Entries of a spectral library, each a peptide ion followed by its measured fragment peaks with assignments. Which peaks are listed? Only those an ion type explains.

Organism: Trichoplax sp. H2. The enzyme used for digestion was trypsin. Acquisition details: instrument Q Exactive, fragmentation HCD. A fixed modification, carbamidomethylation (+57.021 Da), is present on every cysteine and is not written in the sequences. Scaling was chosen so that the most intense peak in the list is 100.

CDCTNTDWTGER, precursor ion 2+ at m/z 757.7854
- 133.043 [94] a1+
- 175.119 [59] y1+
- 248.069 [9] a2+
- 262.083 [8] CT internal
- 276.065 [100] b2+
- 304.160 [8] y2+
- 361.183 [81] y3+
- 436.095 [75] b3+
- 462.227 [63] y4+
- 537.140 [10] b4+
- 648.308 [96] y5+
- 748.772 [10] prec-H2O++
- 763.336 [71] y6+
- 864.375 [42] y7+
- 961.403 [9] y8-NH3+
- 978.426 [70] y8+
- 1079.467 [67] y9+
- 1222.479 [9] y10-NH3+
- 1239.495 [50] y10+
Probability: 99%

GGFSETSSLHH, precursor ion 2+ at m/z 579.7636
- 86.097 [10] imm L/I
- 102.055 [4] imm E
- 110.072 [28] imm H
- 120.081 [100] imm F
- 156.076 [23] y1+
- 189.087 [3] TS internal
- 207.114 [3] FS-CO internal
- 217.081 [4] SE internal
- 235.107 [4] FS internal
- 262.120 [10] b3+
- 275.126 [13] y2-H2O+
- 293.137 [10] y2+
- 321.157 [11] a4+
- 331.141 [3] b4-H2O+
- 338.182 [42] SLH internal
- 349.151 [4] b4+
- 425.216 [3] SSLH internal
- 493.246 [3] y4+
- 681.328 [18] y6+
- 792.358 [3] y7-H2O+
- 810.371 [4] y7+
- 897.402 [4] y8+
Probability: 99%

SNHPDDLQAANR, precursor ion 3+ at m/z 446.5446
- 70.066 [15] imm P
- 84.045 [53] imm Q-NH3
- 86.097 [100] imm L/I
- 101.071 [36] imm Q
- 110.071 [25] imm H
- 158.092 [5] y1-NH3+
- 175.118 [18] y1+
- 272.135 [6] y2-NH3+
- 289.162 [7] y2+
- 321.131 [8] b3-H2O+
- 328.113 [6] PDD internal
- 339.140 [15] b3+
- 360.197 [28] y3+
- 414.208 [5] y4-NH3+
- 431.235 [66] y4+
- 542.264 [13] y5-NH3+
- 559.294 [6] y5+
- 666.246 [11] b6+
Probability: 99%

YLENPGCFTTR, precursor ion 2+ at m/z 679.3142
- 120.081 [7] imm F
- 136.076 [100] imm Y
- 175.119 [19] y1+
- 226.082 [7] EN-H2O internal
- 244.092 [6] EN internal
- 249.159 [68] a2+
- 277.155 [28] b2+
- 406.200 [5] b3+
- 419.697 [17] y7++
- 524.284 [6] y4+
- 838.384 [60] y7+
- 952.422 [25] y8+
- 1081.464 [19] y9+
Probability: 99%